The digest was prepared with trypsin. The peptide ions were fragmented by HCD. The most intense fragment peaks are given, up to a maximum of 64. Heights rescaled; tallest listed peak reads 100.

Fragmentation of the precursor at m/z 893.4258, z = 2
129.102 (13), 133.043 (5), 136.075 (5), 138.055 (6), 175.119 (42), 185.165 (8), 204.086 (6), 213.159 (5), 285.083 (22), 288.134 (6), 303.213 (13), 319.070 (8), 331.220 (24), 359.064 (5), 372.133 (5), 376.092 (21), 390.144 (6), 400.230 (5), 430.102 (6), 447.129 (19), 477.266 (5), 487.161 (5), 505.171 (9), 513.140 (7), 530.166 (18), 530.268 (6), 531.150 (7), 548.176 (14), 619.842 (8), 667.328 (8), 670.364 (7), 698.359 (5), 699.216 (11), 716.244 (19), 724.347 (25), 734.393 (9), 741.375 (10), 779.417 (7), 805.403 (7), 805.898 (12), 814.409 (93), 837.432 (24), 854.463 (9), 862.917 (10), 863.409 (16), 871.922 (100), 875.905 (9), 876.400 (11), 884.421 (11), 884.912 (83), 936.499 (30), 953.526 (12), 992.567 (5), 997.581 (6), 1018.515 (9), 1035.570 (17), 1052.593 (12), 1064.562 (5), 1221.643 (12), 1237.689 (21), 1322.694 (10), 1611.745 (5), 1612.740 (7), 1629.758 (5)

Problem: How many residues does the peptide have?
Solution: 15 residues in total.

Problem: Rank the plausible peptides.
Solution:
- [Carbamyl]-DC[Carbamidomethyl]GATWVVLGHSERR, 99%

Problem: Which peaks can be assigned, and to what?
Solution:
175.119 → y1 +R
331.220 → y2 +R
741.375 → y6
854.463 → y7 +L
953.526 → y8 +V
477.266 → y8++
1052.593 → y9 +V
619.842 → y10++ +W
670.364 → y11++ +T
734.393 → y13++ +GA
814.409 → y14++ +C[Carbamidomethyl]
319.070 → b2 +[Carbamyl]-DC[Carbamidomethyl]
376.092 → b3 +G
447.129 → b4 +A
548.176 → b5 +T
1611.745 → b14
530.268 → y4-NH3
667.328 → y5-NH3
724.347 → y6-NH3
837.432 → y7-NH3
936.499 → y8-NH3
1035.570 → y9-NH3
1221.643 → y10-NH3
1322.694 → y11-NH3
805.403 → y14-H2O++
805.898 → y14-NH3++
530.166 → b5-H2O
716.244 → b6-H2O
884.421 → p-H2O++
884.912 → p-NH3++
185.165 → internal VL-CO
213.159 → internal VL
288.134 → internal TW
390.144 → internal C[Carbamidomethyl]GAT
133.043 → imm. C(cam)
1612.740 → b14 isotope

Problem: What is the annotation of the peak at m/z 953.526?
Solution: m/z 953.526 is identified as y8, representing the last 8 residues (VLGHSERR), charge 1+.

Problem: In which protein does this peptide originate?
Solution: Triosephosphate isomerase (TPI1, P60174), residues 86 to 100.

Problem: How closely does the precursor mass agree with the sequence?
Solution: With a calculated m/z of 893.4261, the error comes to -0.3 ppm.

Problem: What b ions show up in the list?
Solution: b2, b3, b4, b5 and b14.